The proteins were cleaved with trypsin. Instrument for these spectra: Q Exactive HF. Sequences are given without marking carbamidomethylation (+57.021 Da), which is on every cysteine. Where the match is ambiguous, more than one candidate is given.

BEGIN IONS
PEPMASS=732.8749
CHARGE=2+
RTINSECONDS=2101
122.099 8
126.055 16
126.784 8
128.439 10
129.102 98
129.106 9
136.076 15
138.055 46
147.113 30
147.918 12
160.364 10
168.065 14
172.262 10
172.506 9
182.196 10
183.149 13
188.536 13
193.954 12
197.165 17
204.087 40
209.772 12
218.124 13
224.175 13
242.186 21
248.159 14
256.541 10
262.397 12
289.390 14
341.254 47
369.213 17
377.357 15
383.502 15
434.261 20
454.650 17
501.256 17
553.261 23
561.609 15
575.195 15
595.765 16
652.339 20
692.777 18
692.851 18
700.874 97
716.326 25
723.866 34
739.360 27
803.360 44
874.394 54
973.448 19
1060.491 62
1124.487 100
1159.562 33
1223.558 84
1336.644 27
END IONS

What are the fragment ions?
147.113 (y1) | 553.261 (y5) | 716.326 (y6) | 803.360 (y7) | 874.394 (y8) | 1124.487 (y10) | 1223.558 (y11) | 1336.644 (y12) | 242.186 (b2) | 341.254 (b3) | 129.102 (y1-H2O) | 739.360 (y7-CH4SO) | 1060.491 (y10-CH4SO) | 1159.562 (y11-CH4SO) | 224.175 (b2-H2O) | 700.874 (parent-CH4SO++) | 723.866 (parent-H2O++) | 136.076 (imm(Y))

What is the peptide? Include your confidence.
KLVSYASYSM(+15.99)TAK
Conf.: high

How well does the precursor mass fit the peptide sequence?
The calculated m/z comes out at 732.8738, for an error of +1.5 ppm.